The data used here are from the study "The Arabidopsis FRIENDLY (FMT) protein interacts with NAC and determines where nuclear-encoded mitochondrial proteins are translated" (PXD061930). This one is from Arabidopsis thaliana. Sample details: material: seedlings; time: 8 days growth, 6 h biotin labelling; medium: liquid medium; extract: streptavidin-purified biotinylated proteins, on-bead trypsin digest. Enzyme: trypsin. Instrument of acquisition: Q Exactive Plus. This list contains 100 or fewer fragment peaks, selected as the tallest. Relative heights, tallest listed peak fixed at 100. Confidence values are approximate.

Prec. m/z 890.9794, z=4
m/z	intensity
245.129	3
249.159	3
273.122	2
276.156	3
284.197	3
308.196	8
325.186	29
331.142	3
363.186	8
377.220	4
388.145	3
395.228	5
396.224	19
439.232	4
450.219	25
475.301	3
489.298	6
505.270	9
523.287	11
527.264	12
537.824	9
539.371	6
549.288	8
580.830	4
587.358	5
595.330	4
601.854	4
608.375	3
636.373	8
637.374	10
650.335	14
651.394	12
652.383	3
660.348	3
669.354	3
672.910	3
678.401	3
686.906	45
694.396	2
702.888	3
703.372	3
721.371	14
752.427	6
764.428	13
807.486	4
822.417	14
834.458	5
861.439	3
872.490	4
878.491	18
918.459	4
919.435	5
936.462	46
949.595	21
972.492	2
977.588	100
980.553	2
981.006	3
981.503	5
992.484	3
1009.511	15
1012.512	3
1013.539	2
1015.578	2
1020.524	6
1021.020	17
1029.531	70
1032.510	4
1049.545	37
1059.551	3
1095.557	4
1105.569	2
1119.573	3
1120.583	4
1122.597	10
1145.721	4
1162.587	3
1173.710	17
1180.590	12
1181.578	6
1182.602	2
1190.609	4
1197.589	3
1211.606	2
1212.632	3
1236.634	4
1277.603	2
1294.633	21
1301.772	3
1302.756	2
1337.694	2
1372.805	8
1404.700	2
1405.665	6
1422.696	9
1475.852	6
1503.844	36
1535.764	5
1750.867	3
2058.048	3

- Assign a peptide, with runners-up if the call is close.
  1) GLLVRPQGGVPVQAMPPLSQLQNMINTATVSSEK, probability 99%

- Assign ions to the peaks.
  276.156: y2
284.197: b3
308.196: int(PPL)
325.186: int(PVQ)
331.142: int(QAM)
363.186: y3
395.228: int(PPLS)
396.224: int(PVQA)
439.232: int(PQGGV)
450.219: y4
489.298: b10^2
523.287: int(PPLSQ)
527.264: int(PVQAM)
537.824: b11^2
539.371: b5
549.288: y5
587.358: b12^2
636.373: int(PPLSQL)
650.335: y6
651.394: b13^2
686.906: b14^2
721.371: y7
752.427: b15^2
822.417: y8
918.459: y9-18
919.435: y9-17
936.462: y9
949.595: a10
972.492: y18-17^2
977.588: b10
981.006: y18^2
981.503: y18^2 13C
1020.524: y19-18^2
1021.020: y19-17^2
1029.531: y19^2
1049.545: y10
1145.721: a12
1162.587: y11-18
1173.710: b12
1180.590: y11
1277.603: y12-17
1294.633: y12
1301.772: b13
1372.805: b14
1405.665: y13-17
1422.696: y13
1475.852: a15
1503.844: b15
1535.764: y14
1750.867: y16
2058.048: y19

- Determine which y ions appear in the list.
  y2, y3, y4, y5, y6, y7, y8, y9, y10, y11, y12, y13, y14, y16, y18 and y19.